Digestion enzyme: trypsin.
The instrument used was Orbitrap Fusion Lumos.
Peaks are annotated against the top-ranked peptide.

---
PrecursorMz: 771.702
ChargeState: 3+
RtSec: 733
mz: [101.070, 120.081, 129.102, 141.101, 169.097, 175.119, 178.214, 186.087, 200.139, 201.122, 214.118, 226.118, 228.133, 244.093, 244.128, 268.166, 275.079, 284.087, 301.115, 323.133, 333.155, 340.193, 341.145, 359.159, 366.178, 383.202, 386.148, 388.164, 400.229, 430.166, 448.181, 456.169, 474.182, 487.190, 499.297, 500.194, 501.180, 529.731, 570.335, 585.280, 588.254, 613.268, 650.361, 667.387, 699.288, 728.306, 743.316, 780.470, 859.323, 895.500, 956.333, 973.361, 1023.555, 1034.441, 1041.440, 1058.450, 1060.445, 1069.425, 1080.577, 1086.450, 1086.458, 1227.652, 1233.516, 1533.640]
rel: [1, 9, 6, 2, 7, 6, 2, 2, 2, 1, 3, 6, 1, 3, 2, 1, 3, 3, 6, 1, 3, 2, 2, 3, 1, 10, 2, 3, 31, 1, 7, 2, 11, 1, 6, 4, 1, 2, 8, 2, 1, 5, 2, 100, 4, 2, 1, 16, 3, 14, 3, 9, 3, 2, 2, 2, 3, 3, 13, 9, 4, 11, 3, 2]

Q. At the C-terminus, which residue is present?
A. Arginine (R)

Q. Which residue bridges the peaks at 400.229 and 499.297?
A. Between the peaks lies a gap of 99.068, matching valine (V), for which the residue mass is 99.068.

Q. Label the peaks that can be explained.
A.
175.119 y1 +R
400.229 y3 +PQ
499.297 y4 +V
570.335 y5 +A
667.387 y6 +P
780.470 y7 +L
895.500 y8 +D
1023.555 y9 +Q
1080.577 y10 +G
1227.652 y11 +F
359.159 b3 +DDK
474.182 b4 +D
699.288 b6 +PQ
859.323 b7 +C[+57.0215]
430.166 b7^2
973.361 b8 +N
487.190 b8^2
1086.450 b9 +I
1233.516 b10 +F
383.202 y3-NH3
650.361 y6-NH3
341.145 b3-H2O
456.169 b4-H2O
956.333 b8-NH3
1069.425 b9-NH3
1058.450 a9
141.101 int PA-CO
169.097 int PA
186.087 int GQ
200.139 int NI-CO
226.118 int PQ
228.133 int NI
244.093 int QD
244.128 int DK
268.166 int PAV
275.079 int C[+57.0215]N
301.115 int GQD
333.155 int FGQ
386.148 int PQC[+57.0215]
388.164 int C[+57.0215]NI
448.181 int FGQD
500.194 int PQC[+57.0215]N
101.070 immonium Q
120.081 immonium F

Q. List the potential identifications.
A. DDKDPQC[+57.0215]NIFGQDLPAVPQR, 99%

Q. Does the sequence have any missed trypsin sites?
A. Yes; the enzyme missed 1, after K3.